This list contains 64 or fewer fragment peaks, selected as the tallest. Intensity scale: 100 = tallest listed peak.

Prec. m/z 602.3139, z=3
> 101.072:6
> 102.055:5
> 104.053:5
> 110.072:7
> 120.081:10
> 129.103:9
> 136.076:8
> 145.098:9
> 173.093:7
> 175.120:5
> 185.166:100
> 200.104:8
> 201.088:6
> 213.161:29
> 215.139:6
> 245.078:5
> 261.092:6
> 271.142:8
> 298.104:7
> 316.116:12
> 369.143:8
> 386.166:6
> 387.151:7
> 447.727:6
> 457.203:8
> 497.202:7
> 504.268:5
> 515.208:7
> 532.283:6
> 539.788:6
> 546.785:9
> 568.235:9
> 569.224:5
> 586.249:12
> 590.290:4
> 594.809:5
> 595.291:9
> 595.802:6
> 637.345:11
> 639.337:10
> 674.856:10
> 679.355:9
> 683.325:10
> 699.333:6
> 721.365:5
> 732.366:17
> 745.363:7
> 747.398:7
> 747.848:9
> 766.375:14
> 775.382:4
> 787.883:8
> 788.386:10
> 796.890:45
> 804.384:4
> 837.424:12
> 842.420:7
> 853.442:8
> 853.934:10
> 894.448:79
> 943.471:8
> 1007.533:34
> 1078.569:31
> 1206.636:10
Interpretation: VIEDAAQAIGAEYNGRK (99%)
Monoisotopic mass: 1803.9115 Da
Precursor error: +4.6 ppm
Explained intensity: 68%
Bond coverage: 10 of 16
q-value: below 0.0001
Source protein: DegT/DnrJ/EryC1/StrS aminotransferase family (DEACI_0259, A0A8S0VVJ4)
Position in protein: 154-170
Protein's organism: Acididesulfobacillus acetoxydans
Peak assignments: a2 at 185.166 | y8 at 894.448 | y15 2+ at 796.890 | y9 at 1007.533 | y10 at 1078.569 | b2 at 213.161 | y14 2+ at 732.366 | y7 at 837.424 | EDA internal at 316.116 | y5 at 637.345 | y12 2+ at 639.337 | y15-H2O 2+ isotope at 788.386 | y13 2+ at 674.856 | y11 at 1206.636 | y1-H2O at 129.103 | AAQ internal at 271.142 | AQ internal at 200.104 | imm Y at 136.076 | y15-H2O 2+ at 787.883 | EDA-H2O internal at 298.104 | EDAA internal at 387.151 | AE-CO internal at 173.093 | y10 2+ at 539.788 | DAAQ internal at 386.166 | imm Q at 101.072 | y8 2+ at 447.727 | AE internal at 201.088 | y9 2+ at 504.268 | y11-H2O 2+ at 594.809 | imm E at 102.055 | ED internal at 245.078
Another precursor seems to contribute: METYFSGNVR, 2+, precursor 602.28. Ions: y1 at 175.120 | b2 at 261.092 | y5 at 532.283 | y6 at 679.355 | y7 at 842.420 | y8 at 943.471

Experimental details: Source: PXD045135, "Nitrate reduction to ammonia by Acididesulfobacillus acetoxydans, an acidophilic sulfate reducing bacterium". In terms of species, the sample is from Acididesulfobacillus acetoxydans. Experimental condition: strain: DSM 29876; material: cells; medium: anoxic basal medium with glycerol and yeast extract; time: mid-exponential phase; treatment: nitrate as electron acceptor (20 mM nitrate). The digestion used trypsin. These are HCD spectra acquired on Orbitrap Exploris 480.